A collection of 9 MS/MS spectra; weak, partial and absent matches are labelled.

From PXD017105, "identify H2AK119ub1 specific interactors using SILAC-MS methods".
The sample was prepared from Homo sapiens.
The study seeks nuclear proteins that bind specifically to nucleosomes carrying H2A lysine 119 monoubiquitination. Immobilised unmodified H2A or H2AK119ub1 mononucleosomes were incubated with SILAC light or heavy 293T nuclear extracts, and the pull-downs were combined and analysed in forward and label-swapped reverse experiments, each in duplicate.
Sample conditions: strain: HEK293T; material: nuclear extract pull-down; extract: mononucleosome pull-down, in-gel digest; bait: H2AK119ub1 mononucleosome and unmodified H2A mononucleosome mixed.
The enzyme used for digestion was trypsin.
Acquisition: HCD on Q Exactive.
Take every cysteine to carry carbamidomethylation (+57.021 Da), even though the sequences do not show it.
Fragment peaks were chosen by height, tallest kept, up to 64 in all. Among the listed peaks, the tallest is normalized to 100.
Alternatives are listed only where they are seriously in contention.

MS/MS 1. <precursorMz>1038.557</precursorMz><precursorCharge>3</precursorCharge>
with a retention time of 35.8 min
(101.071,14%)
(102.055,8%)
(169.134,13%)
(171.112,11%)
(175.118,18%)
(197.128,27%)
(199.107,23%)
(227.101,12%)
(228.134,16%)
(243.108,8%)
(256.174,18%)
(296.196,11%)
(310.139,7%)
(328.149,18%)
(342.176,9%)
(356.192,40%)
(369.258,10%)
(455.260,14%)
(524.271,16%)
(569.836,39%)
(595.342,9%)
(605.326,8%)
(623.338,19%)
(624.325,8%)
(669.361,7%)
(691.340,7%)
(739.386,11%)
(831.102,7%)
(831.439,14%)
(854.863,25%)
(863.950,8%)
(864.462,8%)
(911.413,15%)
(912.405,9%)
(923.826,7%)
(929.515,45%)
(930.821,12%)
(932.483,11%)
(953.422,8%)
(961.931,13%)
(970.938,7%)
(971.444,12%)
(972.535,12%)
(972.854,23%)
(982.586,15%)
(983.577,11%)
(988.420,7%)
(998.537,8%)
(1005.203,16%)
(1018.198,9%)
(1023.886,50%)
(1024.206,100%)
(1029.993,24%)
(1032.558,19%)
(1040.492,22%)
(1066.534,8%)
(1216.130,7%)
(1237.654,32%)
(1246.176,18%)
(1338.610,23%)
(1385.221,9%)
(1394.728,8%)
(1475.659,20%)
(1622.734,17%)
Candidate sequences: {"TPEPVVPTAPELRPSTSTDRPVTPKPTSR": 0.90}
PTMs: none
Chemical formula: C135H225N39O45
Share of listed intensity explained: 28%
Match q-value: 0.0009
Taxon: Homo sapiens
Residues the ladder does not order: T1-P2, P4-V5, P7-E11, L12-R13, P14-D19, P21-S28
Ions assigned: 175.118 y1 +R, 569.836 y10 2+, 863.950 y16 2+, 998.537 y18 2+ +LR, 1246.176 y23 2+, 199.107 b2 +TP, 328.149 b3 +E, 524.271 b5 +PV, 623.338 b6 +V, 1066.534 b20 2+, 669.361 y12-NH3 2+, 1237.654 y23-NH3 2+, 1385.221 y26-NH3 2+, 310.139 b3-H2O, 605.326 b6-H2O, 171.112 a2, 595.342 a6, 1032.558 parent-H2O 3+, 296.196 int. PVV, 102.055 imm(E)

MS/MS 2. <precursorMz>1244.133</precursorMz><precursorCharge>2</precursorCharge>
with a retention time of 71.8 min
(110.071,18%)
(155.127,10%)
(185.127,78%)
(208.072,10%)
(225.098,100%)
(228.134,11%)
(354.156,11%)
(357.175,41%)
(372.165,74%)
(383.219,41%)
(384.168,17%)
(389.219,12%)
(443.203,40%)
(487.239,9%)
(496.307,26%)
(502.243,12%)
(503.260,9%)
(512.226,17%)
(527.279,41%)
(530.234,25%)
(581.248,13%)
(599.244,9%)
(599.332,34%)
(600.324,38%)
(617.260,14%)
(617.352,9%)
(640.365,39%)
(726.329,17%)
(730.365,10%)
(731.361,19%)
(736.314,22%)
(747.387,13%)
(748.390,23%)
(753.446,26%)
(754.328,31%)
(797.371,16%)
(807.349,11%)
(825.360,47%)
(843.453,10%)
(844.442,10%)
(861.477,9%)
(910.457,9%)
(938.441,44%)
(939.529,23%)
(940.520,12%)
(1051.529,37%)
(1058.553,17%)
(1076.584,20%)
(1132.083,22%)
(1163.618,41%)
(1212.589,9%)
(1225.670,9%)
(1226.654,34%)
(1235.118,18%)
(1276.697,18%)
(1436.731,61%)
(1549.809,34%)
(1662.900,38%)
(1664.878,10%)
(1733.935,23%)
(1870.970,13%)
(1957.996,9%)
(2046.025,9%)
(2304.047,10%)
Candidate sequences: {"HFEENPAIISDLTGTSMWVLVK": 0.60}
Ions assigned: 1436.731 y13, 1549.809 y14 +I, 1662.900 y15 +I, 1733.935 y16 +A, 754.328 b6, 825.360 b7 +A, 938.441 b8 +I, 1051.529 b9 +I, 736.314 b6-H2O, 807.349 b7-H2O, 1235.118 parent-H2O 2+, 110.071 imm(H)

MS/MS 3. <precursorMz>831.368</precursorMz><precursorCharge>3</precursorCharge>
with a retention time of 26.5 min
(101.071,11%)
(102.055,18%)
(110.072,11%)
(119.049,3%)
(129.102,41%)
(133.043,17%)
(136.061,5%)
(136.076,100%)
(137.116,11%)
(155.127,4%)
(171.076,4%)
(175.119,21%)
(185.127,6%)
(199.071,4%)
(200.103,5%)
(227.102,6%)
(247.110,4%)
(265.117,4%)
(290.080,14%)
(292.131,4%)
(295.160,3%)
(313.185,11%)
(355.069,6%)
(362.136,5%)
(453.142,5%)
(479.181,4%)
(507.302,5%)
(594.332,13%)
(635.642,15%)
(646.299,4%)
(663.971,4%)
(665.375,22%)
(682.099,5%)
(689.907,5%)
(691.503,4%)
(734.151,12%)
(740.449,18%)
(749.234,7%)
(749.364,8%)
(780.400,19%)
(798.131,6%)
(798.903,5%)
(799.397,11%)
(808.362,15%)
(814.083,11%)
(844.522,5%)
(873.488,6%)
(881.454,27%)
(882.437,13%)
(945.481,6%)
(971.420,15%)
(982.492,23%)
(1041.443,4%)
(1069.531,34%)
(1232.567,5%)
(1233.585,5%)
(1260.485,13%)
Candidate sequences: {"KVYQCEYCEYSTTDASGFKR": 0.99}
PTMs: only the fixed ones
Chemical formula: C107H158N28O37S2
Share of listed intensity explained: 57%
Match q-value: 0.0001
Residues the ladder does not order: K1-E6, C8-E9, G17-K19
Ions assigned: 175.119 y1 +R, 507.302 y4 +GFK, 594.332 y5 +S, 665.375 y6 +A, 780.400 y7 +D, 881.454 y8 +T, 982.492 y9 +T, 1069.531 y10 +S, 1232.567 y11 +Y, 808.362 b6, 971.420 b7 +Y, 1260.485 b9 +CE, 290.080 int. CE, 292.131 int. YQ, 453.142 int. CEY, 101.071 imm(Q), 102.055 imm(E), 133.043 imm(C(cam)), 136.076 imm(Y)

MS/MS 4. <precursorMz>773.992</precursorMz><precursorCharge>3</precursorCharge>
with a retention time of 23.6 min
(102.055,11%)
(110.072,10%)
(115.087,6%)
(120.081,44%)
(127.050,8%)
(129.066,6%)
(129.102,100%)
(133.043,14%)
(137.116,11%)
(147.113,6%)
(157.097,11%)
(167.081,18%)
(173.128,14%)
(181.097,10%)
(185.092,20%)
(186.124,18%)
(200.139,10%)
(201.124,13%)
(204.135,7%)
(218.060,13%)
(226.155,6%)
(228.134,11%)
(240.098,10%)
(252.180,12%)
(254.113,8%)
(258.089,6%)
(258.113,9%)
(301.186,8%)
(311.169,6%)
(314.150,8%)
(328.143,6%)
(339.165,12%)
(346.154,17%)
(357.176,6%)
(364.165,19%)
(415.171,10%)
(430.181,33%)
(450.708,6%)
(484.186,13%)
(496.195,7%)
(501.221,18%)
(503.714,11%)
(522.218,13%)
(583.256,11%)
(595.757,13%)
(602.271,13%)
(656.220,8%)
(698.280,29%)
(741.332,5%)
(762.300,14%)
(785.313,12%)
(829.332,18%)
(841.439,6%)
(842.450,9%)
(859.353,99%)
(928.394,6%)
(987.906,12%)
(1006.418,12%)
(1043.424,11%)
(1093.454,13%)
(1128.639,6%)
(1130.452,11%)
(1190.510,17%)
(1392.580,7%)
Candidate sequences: {"CGKPPCEVDSPSFPCTHCGK": 0.99}
PTMs: only the fixed ones
Chemical formula: C95H146N28O32S4
Share of listed intensity explained: 76%
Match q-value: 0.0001
Taxon: Homo sapiens
Residues the ladder does not order: C1-G2, P4-E7
Ions assigned: 147.113 y1 +K, 204.135 y2 +G, 364.165 y3 +C, 501.221 y4 +H, 602.271 y5 +T, 762.300 y6 +C, 859.353 y7 +P, 430.181 y7 2+, 1006.418 y8 +F, 503.714 y8 2+, 1093.454 y9 +S, 1190.510 y10 +P, 595.757 y10 2+, 987.906 y17 2+, 218.060 b2 +CG, 346.154 b3 +K, 829.332 b7, 415.171 b7 2+, 928.394 b8 +V, 1043.424 b9 +D, 522.218 b9 2+, 1130.452 b10 +S, 129.102 y1-H2O, 186.124 y2-H2O, 328.143 b3-H2O, 133.043 a1, 157.097 int. SP-CO, 167.081 int. SP-H2O, 185.092 int. SP, 226.155 int. KP, 258.089 int. PC, 484.186 int. PPCE, 496.195 int. PCTH, 583.256 int. PPCEV, 698.280 int. PPCEVD, 102.055 imm(E), 110.072 imm(H), 120.081 imm(F)

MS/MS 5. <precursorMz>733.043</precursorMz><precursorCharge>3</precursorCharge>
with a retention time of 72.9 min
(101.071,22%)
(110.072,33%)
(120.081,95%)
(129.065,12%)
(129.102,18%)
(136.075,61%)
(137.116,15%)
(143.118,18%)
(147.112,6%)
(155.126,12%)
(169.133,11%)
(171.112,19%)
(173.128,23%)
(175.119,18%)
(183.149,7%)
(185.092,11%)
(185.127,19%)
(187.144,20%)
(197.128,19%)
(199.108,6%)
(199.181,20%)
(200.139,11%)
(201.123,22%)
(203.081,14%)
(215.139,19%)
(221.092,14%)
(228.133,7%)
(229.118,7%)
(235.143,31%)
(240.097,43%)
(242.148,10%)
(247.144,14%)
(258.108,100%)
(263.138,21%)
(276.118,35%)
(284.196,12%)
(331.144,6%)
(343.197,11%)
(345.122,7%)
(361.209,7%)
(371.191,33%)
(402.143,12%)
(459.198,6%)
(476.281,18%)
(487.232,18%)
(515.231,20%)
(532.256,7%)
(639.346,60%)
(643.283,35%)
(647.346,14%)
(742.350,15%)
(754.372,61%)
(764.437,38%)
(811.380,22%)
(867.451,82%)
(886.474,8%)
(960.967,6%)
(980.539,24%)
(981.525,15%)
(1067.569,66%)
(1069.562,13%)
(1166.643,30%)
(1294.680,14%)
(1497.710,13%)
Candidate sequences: {"SSTIPSCGLQVSIIDYTLSR": 0.99}
PTMs: only the fixed ones
Chemical formula: C94H157N25O33S
Share of listed intensity explained: 58%
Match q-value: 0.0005
Taxon: Homo sapiens
Residues the ladder does not order: S1-T3, I4-Q10, T17-S19
Ions assigned: 175.119 y1 +R, 476.281 y4 +TLS, 639.346 y5 +Y, 754.372 y6 +D, 867.451 y7 +I, 980.539 y8 +I, 1067.569 y9 +S, 1166.643 y10 +V, 276.118 b3 +SST, 258.108 b3-H2O, 371.191 b4-H2O, 143.118 int. GL-CO, 171.112 int. GL, 173.128 int. SI-CO, 185.092 int. PS, 187.144 int. TI-CO, 197.128 int. TI-H2O, 200.139 int. QV-CO, 201.123 int. SI, 215.139 int. TI, 228.133 int. QV, 229.118 int. ID, 242.148 int. LQ, 331.144 int. CGL, 345.122 int. PSC, 402.143 int. PSCG, 459.198 int. CGLQ, 643.283 int. PSCGLQ, 101.071 imm(Q), 136.075 imm(Y)

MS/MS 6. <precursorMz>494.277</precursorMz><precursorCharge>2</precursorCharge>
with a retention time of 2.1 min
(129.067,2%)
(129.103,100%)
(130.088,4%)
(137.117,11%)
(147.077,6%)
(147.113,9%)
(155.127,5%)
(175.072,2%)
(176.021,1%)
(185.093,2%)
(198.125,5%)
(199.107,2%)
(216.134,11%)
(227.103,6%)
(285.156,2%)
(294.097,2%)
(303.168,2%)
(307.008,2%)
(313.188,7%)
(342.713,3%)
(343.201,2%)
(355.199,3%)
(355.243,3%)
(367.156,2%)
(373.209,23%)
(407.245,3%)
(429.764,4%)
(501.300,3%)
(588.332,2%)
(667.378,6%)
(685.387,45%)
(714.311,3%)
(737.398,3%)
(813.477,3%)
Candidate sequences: {"SSKPSKPEK": 0.99}
PTMs: none
Chemical formula: C42H74N12O15
Share of listed intensity explained: 77%
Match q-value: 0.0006
Taxon: Homo sapiens
Residues the ladder does not order: P7-E8
Ions assigned: 147.113 y1 +K, 373.209 y3 +PE, 501.300 y4 +K, 588.332 y5 +S, 685.387 y6 +P, 343.201 y6 2+, 813.477 y7 +K, 407.245 y7 2+, 175.072 b2 +SS, 303.168 b3 +K, 129.103 y1-H2O, 130.088 y1-NH3, 355.199 y3-H2O, 667.378 y6-H2O, 285.156 b3-H2O, 147.077 a2, 313.188 int. SKP

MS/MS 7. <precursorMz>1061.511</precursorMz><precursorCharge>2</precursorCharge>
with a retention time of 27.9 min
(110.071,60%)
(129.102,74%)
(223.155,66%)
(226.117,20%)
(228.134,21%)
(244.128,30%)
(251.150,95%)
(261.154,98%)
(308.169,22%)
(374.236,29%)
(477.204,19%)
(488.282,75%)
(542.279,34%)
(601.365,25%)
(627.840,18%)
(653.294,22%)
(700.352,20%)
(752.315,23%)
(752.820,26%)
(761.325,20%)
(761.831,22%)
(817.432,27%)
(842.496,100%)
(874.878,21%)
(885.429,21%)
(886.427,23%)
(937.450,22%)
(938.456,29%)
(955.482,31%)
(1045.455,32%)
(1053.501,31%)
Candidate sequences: {"HLGPHSAANCPYSEINLNK": 0.99}
PTMs: only the fixed ones
Chemical formula: C91H140N28O29S
Share of listed intensity explained: 77%
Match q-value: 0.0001
Taxon: Homo sapiens
Residues the ladder does not order: H1-L2, P4-H5, S6-A7, A8-N9, P11-Y12, S13-E14, N18-K19
Ions assigned: 261.154 y2 +NK, 374.236 y3 +L, 488.282 y4 +N, 601.365 y5 +I, 817.432 y7 +SE, 251.150 b2 +HL, 308.169 b3 +G, 542.279 b5 +PH, 700.352 b7 +SA, 885.429 b9 +AN, 1045.455 b10 +C, 653.294 b12 2+ +PY, 761.325 b14 2+ +SE, 874.878 b16 2+ +IN, 129.102 y1-H2O, 244.128 y2-NH3, 752.315 b14-H2O 2+, 752.820 b14-NH3 2+, 223.155 a2, 228.134 int. IN, 110.071 imm(H), 761.831 b14 2+ isotope, 886.427 b9 isotope

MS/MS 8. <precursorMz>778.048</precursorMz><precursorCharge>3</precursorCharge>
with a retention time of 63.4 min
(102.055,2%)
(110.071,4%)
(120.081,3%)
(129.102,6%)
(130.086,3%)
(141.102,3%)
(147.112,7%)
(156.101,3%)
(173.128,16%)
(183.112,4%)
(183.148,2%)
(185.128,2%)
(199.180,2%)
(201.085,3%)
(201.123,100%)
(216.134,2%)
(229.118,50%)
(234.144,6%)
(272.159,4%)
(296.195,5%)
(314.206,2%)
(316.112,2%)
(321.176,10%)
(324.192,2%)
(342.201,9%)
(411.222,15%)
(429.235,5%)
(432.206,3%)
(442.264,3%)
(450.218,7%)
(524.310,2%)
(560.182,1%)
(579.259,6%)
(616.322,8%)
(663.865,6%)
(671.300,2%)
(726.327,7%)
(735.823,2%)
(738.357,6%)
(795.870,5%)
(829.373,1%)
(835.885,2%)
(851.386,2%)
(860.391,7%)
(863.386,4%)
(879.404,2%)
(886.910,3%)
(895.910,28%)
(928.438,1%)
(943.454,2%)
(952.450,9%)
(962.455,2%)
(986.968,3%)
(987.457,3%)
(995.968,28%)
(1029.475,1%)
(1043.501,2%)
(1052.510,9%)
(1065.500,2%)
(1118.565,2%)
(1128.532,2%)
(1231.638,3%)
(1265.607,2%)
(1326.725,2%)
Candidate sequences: {"DIISIAEDEDLRVHFEESSK": 0.99}
PTMs: none
Chemical formula: C100H158N26O38
Share of listed intensity explained: 85%
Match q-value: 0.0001
Taxon: Homo sapiens
Residues the ladder does not order: D1-I2, E9-D10
Ions assigned: 147.112 y1 +K, 234.144 y2 +S, 321.176 y3 +S, 450.218 y4 +E, 579.259 y5 +E, 726.327 y6 +F, 863.386 y7 +H, 962.455 y8 +V, 1118.565 y9 +R, 1231.638 y10 +L, 616.322 y10 2+, 738.357 y12 2+ +ED, 795.870 y13 2+ +D, 860.391 y14 2+ +E, 895.910 y15 2+ +A, 952.450 y16 2+ +I, 995.968 y17 2+ +S, 1052.510 y18 2+ +I, 229.118 b2 +DI, 342.201 b3 +I, 429.235 b4 +S, 129.102 y1-H2O, 130.086 y1-NH3, 216.134 y2-H2O, 432.206 y4-H2O, 851.386 y14-H2O 2+, 886.910 y15-H2O 2+, 943.454 y16-H2O 2+, 986.968 y17-H2O 2+, 987.457 y17-NH3 2+, 1043.501 y18-H2O 2+, 324.192 b3-H2O, 411.222 b4-H2O, 524.310 b5-H2O, 201.123 a2, 314.206 a3, 185.128 int. IA, 201.085 int. AE, 272.159 int. SIA, 316.112 int. AED, 102.055 imm(E), 110.071 imm(H), 120.081 imm(F)

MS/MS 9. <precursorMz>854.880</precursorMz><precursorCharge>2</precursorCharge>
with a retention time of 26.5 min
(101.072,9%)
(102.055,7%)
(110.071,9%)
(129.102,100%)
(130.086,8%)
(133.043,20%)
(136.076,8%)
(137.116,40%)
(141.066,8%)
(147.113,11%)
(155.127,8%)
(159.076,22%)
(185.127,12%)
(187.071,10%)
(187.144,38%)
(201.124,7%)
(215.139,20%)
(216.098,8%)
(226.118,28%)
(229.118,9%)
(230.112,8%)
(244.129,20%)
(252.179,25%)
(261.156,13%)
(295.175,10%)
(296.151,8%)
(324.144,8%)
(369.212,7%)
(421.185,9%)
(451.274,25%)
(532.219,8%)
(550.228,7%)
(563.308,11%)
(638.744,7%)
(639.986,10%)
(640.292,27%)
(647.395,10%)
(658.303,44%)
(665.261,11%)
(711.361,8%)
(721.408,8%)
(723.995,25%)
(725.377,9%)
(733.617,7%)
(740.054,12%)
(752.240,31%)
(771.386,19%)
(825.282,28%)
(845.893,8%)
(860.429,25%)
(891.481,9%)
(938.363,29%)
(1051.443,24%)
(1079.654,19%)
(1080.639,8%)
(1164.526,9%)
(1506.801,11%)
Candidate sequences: {"GEDDKLILCDECNK": 0.99}
PTMs: only the fixed ones
Chemical formula: C68H113N19O28S2
Share of listed intensity explained: 45%
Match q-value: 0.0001
Taxon: Homo sapiens
Residues the ladder does not order: G1-E2, D3-K5
Ions assigned: 147.113 y1 +K, 261.156 y2 +N, 421.185 y3 +C, 550.228 y4 +E, 665.261 y5 +D, 825.282 y6 +C, 938.363 y7 +L, 1051.443 y8 +I, 1164.526 y9 +L, 187.071 b2 +GE, 658.303 b6, 771.386 b7 +I, 129.102 y1-H2O, 130.086 y1-NH3, 244.129 y2-NH3, 532.219 y4-H2O, 640.292 b6-H2O, 159.076 a2, 102.055 imm(E), 133.043 imm(C(cam))